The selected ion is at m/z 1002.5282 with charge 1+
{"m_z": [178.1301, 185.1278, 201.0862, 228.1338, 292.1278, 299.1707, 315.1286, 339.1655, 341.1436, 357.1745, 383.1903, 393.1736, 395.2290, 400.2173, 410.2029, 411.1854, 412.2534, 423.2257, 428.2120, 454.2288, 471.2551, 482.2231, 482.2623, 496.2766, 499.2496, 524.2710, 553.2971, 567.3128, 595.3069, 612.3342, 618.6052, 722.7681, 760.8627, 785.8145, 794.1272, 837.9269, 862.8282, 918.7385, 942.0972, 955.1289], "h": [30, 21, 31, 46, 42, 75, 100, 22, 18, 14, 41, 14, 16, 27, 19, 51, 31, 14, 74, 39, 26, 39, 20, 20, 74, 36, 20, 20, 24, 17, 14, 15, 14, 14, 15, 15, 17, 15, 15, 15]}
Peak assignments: 292.1278 (y2 +SW), 201.0862 (b2 +AE), 315.1286 (b3 +N), 428.2120 (b4 +L), 499.2496 (b5 +A), 612.3342 (b6 +L), 410.2029 (b4-H2O), 411.1854 (b4-NH3), 482.2231 (b5-NH3), 595.3069 (b6-NH3), 400.2173 (a4), 471.2551 (a5), 185.1278 (internal-LA), 228.1338 (internal-NL), 299.1707 (internal-NLA), 339.1655 (internal-ENL-H2O), 357.1745 (internal-ENL), 412.2534 (internal-NLAL)
What it could be:
- AENLALVSW: near certain, 99%
Chemical formula: C46H71N11O14 | Explained intensity: 63% | Protein's organism: Homo sapiens

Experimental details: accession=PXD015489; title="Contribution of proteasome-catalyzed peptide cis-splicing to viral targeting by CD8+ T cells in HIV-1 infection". Sample species: Homo sapiens. Cells lysed, HLA-I complexes immunoprecipitated with W6/32, peptides acid-eluted, RP-HPLC fractionated (odd/even pools without beta2-microglobulin), label-free LC-MS/MS on Orbitrap Fusion Lumos with de novo sequencing. Experimental condition: strain: C8166; material: T cell line cells; treatment: HIV-1 IIIB infection; extract: HLA class I-bound peptides (W6/32 immunoprecipitation). Digestion protocol: none (no protease). Mass spectrometer used: Orbitrap Fusion Lumos.